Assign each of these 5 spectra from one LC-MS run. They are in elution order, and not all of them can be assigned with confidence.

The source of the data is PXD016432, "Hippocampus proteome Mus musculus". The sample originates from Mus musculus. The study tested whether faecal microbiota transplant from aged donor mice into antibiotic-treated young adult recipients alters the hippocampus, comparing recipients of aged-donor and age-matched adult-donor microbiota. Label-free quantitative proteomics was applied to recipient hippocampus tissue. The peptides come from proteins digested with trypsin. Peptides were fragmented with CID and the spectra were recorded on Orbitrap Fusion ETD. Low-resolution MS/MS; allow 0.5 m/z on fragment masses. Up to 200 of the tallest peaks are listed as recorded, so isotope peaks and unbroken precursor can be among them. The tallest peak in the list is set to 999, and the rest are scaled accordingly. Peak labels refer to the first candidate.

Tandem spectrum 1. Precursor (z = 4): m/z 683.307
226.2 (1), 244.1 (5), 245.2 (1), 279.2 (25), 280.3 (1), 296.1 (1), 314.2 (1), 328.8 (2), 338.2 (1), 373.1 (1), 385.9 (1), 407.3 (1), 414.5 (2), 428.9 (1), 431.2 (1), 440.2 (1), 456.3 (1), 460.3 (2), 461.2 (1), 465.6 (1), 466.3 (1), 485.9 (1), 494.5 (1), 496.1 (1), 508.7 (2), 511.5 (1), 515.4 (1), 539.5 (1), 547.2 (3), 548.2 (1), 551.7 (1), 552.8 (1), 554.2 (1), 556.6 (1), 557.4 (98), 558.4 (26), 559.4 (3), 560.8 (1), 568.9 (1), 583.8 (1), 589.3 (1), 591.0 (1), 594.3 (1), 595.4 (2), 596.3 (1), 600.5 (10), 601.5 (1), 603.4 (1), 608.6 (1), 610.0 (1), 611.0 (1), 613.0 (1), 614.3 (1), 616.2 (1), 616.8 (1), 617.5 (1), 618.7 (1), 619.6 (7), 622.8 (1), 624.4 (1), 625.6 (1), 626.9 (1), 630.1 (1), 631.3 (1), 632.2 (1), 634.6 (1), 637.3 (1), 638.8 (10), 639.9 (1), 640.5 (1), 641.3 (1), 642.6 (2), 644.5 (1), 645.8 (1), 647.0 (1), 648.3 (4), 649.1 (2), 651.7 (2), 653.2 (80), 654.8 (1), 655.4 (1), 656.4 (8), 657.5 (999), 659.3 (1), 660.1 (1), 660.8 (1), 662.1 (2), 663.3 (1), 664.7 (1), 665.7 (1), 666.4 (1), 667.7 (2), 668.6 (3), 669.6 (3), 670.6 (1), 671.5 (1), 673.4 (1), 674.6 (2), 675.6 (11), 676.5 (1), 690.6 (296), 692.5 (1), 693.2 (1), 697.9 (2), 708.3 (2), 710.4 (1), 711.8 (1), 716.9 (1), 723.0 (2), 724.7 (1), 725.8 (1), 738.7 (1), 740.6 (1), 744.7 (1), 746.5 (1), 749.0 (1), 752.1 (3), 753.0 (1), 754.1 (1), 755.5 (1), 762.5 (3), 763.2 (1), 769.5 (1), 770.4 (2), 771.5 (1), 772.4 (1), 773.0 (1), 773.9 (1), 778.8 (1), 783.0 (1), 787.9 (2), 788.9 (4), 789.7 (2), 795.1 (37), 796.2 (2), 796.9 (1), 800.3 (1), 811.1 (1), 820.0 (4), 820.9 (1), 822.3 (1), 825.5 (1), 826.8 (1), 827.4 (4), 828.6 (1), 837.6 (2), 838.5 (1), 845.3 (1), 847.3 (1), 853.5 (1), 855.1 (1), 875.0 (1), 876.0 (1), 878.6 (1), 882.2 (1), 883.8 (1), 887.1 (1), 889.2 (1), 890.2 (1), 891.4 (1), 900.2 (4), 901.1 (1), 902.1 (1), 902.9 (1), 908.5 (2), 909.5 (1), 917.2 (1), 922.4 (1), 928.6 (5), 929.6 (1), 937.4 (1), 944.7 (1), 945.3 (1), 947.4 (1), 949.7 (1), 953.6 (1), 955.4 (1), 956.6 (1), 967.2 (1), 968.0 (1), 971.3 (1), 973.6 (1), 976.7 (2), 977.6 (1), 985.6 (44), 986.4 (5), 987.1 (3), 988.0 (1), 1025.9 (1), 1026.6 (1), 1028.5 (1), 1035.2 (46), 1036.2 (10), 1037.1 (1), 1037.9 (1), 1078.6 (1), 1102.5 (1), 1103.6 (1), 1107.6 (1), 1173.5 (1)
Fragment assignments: 557.4: y5+, 795.1: y21+++, 558.4: y5+ isotope, 279.2: y5++
Plausible peptides:
#1 (+57.02)-YKDSAQKDDMIFEDC(+57.02)GNVPSEPK: 0.20
#2 YKDSAQKDDM(+57.02)IFEDC(+57.02)GNVPSEPK: 0.05

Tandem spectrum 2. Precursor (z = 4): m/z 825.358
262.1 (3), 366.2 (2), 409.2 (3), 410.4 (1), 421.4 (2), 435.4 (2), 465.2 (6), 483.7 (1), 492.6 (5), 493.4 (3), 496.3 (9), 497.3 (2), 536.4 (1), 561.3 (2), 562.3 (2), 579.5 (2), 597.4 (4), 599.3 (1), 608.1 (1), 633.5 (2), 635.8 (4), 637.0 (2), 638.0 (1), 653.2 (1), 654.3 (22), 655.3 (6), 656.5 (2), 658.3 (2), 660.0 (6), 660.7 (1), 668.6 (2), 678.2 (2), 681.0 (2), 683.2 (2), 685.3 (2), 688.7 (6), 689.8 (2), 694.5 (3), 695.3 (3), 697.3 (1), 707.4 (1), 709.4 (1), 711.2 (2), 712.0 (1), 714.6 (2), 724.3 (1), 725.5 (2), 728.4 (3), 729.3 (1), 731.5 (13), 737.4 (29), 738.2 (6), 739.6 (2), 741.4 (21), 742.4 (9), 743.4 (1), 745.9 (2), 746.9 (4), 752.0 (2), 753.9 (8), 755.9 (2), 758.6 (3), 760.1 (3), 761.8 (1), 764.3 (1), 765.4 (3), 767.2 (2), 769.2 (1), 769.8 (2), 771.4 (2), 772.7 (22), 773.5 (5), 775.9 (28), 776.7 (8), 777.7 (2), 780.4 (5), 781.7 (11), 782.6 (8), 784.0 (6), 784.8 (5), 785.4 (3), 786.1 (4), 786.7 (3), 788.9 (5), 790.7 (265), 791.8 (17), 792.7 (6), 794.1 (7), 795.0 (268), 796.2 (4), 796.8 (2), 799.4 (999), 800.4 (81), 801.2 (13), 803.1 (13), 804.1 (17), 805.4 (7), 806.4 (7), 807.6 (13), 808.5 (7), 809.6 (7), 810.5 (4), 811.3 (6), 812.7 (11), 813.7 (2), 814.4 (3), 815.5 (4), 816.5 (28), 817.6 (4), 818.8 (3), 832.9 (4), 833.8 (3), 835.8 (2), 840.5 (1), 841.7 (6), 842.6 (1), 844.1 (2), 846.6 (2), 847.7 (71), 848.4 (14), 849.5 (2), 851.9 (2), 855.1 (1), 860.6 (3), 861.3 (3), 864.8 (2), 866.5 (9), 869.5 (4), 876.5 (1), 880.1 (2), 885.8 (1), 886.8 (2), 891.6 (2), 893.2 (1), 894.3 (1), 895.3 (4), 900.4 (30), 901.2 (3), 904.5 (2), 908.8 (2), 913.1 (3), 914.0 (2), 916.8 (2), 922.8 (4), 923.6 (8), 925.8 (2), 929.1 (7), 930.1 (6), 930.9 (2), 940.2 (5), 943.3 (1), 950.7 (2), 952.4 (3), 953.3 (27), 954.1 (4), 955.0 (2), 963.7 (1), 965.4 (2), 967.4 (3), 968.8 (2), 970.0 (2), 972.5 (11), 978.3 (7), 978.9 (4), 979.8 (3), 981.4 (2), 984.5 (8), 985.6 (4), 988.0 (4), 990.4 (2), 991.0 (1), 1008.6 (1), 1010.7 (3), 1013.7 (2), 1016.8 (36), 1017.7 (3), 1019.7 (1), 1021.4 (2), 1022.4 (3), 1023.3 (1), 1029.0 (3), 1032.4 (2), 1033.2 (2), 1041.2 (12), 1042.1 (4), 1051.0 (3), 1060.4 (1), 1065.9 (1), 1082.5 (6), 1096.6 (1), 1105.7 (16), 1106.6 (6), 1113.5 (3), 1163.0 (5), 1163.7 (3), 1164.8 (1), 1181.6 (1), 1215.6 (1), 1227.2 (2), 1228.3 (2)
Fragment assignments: none made
Plausible peptides: none found

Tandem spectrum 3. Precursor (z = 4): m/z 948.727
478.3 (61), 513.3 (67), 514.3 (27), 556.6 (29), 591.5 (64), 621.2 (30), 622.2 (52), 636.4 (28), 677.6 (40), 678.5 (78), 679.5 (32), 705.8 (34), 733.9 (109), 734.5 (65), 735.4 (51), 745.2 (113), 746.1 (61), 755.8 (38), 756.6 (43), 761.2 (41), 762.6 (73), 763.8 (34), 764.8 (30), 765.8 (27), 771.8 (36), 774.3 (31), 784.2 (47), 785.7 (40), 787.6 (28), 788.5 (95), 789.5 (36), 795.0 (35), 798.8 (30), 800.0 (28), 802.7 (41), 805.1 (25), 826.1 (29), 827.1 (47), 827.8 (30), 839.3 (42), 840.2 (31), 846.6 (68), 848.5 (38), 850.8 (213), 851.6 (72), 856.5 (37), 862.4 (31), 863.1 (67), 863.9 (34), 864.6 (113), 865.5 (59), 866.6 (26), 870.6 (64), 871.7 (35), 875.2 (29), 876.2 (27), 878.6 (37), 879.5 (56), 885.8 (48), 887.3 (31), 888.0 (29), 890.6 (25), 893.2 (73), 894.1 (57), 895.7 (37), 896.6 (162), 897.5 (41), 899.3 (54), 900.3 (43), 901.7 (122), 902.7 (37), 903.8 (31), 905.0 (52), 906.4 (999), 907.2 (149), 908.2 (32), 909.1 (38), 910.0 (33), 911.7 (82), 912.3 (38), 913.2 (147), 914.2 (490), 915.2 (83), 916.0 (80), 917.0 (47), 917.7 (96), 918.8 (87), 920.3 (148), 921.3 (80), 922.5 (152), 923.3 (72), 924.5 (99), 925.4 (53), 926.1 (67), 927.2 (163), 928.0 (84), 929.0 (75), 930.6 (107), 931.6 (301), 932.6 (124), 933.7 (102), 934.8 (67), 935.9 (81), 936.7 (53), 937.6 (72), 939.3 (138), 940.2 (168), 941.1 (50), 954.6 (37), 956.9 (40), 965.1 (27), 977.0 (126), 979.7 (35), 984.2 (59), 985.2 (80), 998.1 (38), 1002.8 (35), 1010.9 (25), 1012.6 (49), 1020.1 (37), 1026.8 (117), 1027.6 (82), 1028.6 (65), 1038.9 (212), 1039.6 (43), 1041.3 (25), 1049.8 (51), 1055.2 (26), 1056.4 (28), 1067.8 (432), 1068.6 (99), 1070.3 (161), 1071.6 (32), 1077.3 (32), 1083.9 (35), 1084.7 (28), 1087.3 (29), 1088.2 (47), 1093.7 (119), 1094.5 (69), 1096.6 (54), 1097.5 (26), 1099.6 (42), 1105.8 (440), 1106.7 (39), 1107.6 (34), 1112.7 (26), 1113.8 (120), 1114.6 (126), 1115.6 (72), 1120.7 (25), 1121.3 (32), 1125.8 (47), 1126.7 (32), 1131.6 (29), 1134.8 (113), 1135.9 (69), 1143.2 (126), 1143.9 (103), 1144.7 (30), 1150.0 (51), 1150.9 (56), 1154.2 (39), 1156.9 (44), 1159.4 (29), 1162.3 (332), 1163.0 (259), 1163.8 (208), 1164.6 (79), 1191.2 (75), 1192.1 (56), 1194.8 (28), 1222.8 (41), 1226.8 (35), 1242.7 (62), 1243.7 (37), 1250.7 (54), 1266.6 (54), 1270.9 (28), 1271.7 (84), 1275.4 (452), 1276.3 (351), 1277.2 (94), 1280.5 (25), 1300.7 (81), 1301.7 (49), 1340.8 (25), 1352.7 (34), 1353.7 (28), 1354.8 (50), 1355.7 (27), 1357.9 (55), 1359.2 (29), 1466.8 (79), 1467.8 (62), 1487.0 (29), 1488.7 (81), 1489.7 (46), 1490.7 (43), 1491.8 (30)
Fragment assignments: 1275.4: y24++, 1067.8: y30+++, 1162.3: y33+++, 1070.3: y20++, 1143.2: y32+++, 1114.6: b11+, 1113.8: b22++, 1093.7: b31+++, 1026.8: y19++, 864.6: b9+, 1134.8: y21++, 733.9: y13++, 1466.8: y13+, 1115.6: b11+ isotope, 513.3: y5+, 1467.8: y13+ isotope, 1242.7: b12+, 478.3: b5+, 865.5: b9+ isotope, 1243.7: b12+ isotope, 514.3: y5+ isotope
Plausible peptides:
#1 LGHGLLSGEYSKPALESGDGEQVPEQKEVQDGIAPR at M+1: 0.80

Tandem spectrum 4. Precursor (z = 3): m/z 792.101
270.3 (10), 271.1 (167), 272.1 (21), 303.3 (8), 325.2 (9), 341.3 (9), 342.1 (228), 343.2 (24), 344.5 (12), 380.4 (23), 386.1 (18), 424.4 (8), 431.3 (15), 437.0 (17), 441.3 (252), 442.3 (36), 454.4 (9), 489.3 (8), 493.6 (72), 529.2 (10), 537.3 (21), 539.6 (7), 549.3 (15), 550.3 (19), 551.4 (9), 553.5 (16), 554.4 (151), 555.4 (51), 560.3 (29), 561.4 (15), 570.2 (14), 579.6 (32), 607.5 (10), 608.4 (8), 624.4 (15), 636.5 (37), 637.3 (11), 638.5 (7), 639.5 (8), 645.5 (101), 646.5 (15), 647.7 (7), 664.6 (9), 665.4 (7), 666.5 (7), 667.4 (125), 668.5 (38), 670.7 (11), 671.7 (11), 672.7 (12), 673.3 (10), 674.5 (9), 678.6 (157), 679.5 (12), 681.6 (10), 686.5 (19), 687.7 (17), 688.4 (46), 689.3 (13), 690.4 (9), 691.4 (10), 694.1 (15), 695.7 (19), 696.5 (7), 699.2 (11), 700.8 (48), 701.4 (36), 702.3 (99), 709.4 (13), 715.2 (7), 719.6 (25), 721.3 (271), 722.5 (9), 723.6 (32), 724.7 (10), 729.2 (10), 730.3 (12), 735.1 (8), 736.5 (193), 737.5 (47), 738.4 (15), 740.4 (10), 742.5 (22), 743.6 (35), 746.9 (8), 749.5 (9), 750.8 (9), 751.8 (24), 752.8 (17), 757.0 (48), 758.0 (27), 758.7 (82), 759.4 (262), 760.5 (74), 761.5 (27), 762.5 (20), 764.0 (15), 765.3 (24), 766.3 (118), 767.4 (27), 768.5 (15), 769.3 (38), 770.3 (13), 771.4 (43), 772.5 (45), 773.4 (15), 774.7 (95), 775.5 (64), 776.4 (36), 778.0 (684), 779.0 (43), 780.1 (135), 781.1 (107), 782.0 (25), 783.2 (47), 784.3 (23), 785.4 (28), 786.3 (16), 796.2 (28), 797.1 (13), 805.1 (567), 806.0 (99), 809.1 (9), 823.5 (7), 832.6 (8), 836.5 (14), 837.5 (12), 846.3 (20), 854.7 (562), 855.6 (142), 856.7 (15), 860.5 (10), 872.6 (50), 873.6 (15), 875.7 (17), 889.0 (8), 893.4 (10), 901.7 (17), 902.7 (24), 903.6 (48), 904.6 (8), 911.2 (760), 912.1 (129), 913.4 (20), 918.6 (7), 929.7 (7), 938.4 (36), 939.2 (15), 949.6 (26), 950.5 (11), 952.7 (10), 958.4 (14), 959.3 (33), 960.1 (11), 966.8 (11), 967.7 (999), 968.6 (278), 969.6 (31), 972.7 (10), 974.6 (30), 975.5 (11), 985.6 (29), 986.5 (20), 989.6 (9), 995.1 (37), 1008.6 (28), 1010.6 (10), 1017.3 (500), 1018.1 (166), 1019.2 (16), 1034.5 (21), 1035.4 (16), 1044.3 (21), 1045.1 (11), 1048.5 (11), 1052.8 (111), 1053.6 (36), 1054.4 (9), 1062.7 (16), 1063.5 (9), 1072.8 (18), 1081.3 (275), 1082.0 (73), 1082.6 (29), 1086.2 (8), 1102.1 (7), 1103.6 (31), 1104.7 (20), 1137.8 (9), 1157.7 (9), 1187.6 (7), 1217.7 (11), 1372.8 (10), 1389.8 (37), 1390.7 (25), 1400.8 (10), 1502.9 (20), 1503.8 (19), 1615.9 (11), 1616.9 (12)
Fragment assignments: 967.7: y17++, 911.2: y16++, 805.1: y14++, 854.7: y15++, 1017.3: y18++, 1081.3: y20++, 721.3: y20+++, 759.4: y6+, 441.3: b5+, 342.1: b4+, 736.5: y13++, 271.1: b3+, 678.6: y18+++, 554.4: b6+, 667.4: b7+, 766.3: b8+, 1052.8: y19++, 645.5: y17+++, 702.3: y19+++, 758.7: y21+++, 760.5: y6+ isotope, 555.4: b6+ isotope, 872.6: y7+, 903.6: b9+, 700.8: y12++, 688.4: y5+, 668.5: b7+ isotope, 1389.8: b14+, 636.5: y11++, 442.3: b5+ isotope, 1103.6: b11+, 974.6: b10+, 1082.6: y9-H2O+, 560.3: y4+, 985.6: y8+, 767.4: b8+ isotope, 1390.7: b14+ isotope, 751.8: b15++, 986.5: y8+ isotope, 1104.7: b11+ isotope, 873.6: y7+ isotope, 689.3: y5+ isotope, 975.5: b10+ isotope, 904.6: b9+ isotope
Plausible peptides:
#1 (+43.01)-GLGAVILVHAENGDLIAQEQKR: 0.90
Backbone bonds with an ion: 16 of 21
Protein's organism: Mus musculus

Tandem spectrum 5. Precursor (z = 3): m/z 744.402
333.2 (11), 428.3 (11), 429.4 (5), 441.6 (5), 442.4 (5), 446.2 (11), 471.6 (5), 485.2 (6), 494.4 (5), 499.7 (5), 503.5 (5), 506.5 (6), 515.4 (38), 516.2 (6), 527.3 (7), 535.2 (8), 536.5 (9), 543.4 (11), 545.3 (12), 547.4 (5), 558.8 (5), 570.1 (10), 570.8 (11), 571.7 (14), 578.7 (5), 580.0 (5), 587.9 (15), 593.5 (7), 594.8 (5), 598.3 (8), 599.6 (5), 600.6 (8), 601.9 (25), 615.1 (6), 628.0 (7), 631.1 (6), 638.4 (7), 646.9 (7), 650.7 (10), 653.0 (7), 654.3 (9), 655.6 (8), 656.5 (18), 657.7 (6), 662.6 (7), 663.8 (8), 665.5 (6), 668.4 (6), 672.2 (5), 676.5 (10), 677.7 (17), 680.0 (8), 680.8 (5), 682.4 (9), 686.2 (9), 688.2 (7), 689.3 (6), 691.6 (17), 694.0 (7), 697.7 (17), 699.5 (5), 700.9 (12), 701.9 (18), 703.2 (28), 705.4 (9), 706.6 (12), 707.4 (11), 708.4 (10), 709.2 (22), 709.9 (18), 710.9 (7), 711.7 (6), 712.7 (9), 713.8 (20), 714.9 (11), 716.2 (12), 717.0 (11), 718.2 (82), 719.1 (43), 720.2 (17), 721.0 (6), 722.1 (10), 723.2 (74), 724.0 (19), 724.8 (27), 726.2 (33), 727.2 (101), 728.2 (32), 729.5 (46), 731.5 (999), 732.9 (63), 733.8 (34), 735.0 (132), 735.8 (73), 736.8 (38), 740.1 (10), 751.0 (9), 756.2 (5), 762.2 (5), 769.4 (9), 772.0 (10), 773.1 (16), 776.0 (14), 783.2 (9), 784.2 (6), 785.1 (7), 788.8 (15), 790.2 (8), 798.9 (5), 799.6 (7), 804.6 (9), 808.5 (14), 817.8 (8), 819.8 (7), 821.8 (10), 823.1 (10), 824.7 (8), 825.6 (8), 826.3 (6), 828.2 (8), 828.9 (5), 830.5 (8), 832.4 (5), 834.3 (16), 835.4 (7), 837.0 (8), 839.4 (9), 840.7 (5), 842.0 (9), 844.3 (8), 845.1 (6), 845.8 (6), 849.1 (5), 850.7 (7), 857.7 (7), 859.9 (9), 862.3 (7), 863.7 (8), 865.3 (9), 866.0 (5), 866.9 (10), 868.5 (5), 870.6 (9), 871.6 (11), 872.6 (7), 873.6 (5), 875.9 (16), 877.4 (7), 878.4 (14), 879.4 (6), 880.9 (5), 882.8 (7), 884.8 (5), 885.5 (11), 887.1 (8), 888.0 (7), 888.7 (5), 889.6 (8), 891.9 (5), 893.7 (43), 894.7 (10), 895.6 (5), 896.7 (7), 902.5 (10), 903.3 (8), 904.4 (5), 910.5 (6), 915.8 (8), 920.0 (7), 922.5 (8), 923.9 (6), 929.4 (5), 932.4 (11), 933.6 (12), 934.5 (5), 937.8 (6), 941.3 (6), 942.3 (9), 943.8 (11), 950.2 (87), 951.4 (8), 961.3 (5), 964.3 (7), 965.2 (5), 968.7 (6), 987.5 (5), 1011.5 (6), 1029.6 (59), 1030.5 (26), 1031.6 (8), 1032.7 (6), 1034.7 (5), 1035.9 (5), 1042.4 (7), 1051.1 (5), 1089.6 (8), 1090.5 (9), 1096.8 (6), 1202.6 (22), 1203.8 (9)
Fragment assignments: 731.5: b6+, 950.2: y17++, 723.2: b12-H2O++, 1029.6: y9+, 515.4: y9++, 1030.5: y9+ isotope, 601.9: b10++, 1202.6: b10+, 1203.8: b10+ isotope
Plausible peptides:
#1 (+57.02)-FKLGLDFPNLPYLIDGSHK: 0.75